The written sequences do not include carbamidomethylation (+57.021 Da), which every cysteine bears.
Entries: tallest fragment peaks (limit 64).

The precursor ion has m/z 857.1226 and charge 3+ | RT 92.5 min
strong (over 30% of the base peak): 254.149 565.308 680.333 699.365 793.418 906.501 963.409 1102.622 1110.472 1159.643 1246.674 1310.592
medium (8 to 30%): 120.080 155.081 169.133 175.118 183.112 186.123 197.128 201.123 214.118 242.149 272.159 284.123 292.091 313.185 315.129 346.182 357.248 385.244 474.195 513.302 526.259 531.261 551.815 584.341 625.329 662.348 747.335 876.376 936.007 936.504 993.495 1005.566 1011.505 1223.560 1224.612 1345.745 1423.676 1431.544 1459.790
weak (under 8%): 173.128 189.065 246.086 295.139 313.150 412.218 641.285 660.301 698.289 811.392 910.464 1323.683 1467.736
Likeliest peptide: LSALQADPGGTVNVSGPVLLDGGLYR - 0.99
Modifications: none | Monoisotopic mass: 2568.3548 Da | Mass error: -3.4 ppm | Matched intensity: 67% | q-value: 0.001 | From protein: Peptidase (NVIE_000010, A0A060HLW8) | Protein positions: 135-160 | Organism: Nitrososphaera viennensis | Neutral mass: 2568.346 Da | Peptide ends: one end was not made by the enzyme | Stretches of unproven order: L1-S2, P8-G10, G22-Y25
Ion assignments:
155.08	PG internal
169.13	PV-CO internal
173.13	a2
175.12	y1
183.11	b2-H2O
186.12	VN-CO internal
197.13	PV internal
201.12	b2
214.12	VN internal
242.15	LQ internal
254.15	b3-H2O
272.16	b3
284.12	ADP internal
313.15	PGGT internal
313.19	ALQ internal
315.13	QAD internal
357.25	a4
385.24	b4
412.22	PGGTV internal
513.30	b5
526.26	PGGTVN internal
551.82	y10++
565.31	y5
584.34	b6
680.33	y6
699.37	b7
793.42	y7
906.50	y8
910.46	b10
936.01	y19++
936.50	y19++ M+1
993.50	b11-H2O
1005.57	y9
1011.51	b11
1102.62	y10
1159.64	y11
1224.61	b13
1246.67	y12
1323.68	b14
1345.75	y13
1459.79	y14
1467.74	b16

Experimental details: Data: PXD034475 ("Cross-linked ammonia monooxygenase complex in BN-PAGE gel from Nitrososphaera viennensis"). Sample organism: Nitrososphaera viennensis EN76. Sample details: strain: EN76; material: membrane protein complex (ammonia monooxygenase band); treatment: DSSO cross-linking; medium: freshwater medium with ammonium chloride and pyruvate, continuous culture; extract: DDM membrane extract, BN-PAGE band 7. Digested with trypsin. Acquisition: HCD on Q Exactive HF.